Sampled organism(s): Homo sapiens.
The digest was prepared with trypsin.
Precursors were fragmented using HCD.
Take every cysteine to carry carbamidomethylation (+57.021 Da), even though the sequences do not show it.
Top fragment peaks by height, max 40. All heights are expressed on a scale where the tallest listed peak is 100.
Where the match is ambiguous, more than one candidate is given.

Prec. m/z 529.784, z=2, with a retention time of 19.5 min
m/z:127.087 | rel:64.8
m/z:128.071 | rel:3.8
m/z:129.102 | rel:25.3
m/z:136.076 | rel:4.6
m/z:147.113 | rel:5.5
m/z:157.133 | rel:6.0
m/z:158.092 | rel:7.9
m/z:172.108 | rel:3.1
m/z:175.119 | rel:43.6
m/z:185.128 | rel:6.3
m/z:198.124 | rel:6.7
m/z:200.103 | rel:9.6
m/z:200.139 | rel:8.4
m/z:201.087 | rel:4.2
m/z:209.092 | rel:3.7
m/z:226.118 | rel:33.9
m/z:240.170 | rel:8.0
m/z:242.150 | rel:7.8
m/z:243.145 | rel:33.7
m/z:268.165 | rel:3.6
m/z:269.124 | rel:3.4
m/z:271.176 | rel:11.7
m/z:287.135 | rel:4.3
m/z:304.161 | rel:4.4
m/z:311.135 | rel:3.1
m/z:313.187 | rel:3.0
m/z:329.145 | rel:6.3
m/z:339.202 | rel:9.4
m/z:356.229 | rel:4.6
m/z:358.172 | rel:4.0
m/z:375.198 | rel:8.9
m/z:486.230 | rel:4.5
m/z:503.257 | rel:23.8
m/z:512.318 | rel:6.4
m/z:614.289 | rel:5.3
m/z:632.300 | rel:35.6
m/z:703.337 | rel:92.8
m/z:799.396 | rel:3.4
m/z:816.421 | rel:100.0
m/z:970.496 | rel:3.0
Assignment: (carb)-AKLAEQAER (prob. 99%)
Molecular formula: C43H75N15O16
Calculated mass: 1057.5516 Da
Matched intensity: 73%
Bonds covered: 7 of 8
Observed mass: 1057.553 Da
Residues whose order the peaks leave open: A1-K2
Assigned peaks: 157.133 int. LA-CO; 158.092 y1-NH3+; 172.108 int. QA-CO; 175.119 y1+; 185.128 int. LA; 200.103 int. QA; 201.087 int. AE; 226.118 b2-NH3+; 243.145 b2+; 287.135 y2-NH3+; 304.161 y2+; 311.135 int. AEQ-H2O; 329.145 int. AEQ; 339.202 b3-NH3+; 356.229 b3+; 358.172 y3-NH3+; 375.198 y3+; 486.230 y4-NH3+; 503.257 y4+; 614.289 y5-H2O+; 632.300 y5+; 703.337 y6+; 799.396 y7-NH3+; 816.421 y7+